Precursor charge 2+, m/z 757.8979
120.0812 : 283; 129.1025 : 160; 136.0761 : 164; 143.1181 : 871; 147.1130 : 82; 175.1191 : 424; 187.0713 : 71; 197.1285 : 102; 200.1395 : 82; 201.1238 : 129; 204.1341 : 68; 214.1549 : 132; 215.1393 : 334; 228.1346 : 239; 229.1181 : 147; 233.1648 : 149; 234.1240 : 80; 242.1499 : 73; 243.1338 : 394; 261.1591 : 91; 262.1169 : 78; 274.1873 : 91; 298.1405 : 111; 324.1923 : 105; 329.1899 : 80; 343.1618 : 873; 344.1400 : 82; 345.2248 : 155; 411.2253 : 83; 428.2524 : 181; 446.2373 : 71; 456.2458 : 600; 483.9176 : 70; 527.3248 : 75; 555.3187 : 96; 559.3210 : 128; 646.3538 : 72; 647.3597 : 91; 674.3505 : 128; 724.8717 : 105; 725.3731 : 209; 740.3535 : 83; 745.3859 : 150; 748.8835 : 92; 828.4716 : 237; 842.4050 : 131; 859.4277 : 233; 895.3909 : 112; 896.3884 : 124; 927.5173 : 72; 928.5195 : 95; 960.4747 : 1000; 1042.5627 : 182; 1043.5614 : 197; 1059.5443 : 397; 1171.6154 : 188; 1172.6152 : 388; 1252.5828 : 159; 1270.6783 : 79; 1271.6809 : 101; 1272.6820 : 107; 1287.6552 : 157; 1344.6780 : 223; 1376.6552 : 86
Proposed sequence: [+57.0215]-IGDLVTNADLAAER (fairly confident)
PTMs: carbamidomethylation on the N-terminus | Molecular formula: C63H107N19O24 | Calculated mass: 1513.7736 Da | Mass error: +5.0 ppm | Explained intensity: 53% | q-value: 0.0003 | Measured neutral mass: 1513.781 Da | Order not fixed by the main ion series: A11-E13
Ion assignments: 960.4747 (y9), 343.1618 (b3), 143.1181 (a1), 456.2458 (b4), 175.1191 (y1), 1059.5443 (y10), 228.1346 (b2), 859.4277 (y8), 1344.6780 (y13), 428.2524 (a4), 1287.6552 (y12), 745.3859 (y7), 229.1181 (DL internal), 842.4050 (y8-17), 201.1238 (VT internal), 674.3505 (y6), 559.3210 (y5), 555.3187 (b5), 748.8835 (precursor-18^2+), 200.1395 (a2), 446.2373 (y4), 187.0713 (AD internal)

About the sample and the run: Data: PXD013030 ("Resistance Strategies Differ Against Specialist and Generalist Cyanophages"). Experimental condition: organism: Synechococcus; treatment: cyanophage infection. Cleaved with trypsin. Instrument and fragmentation method: Q Exactive, HCD.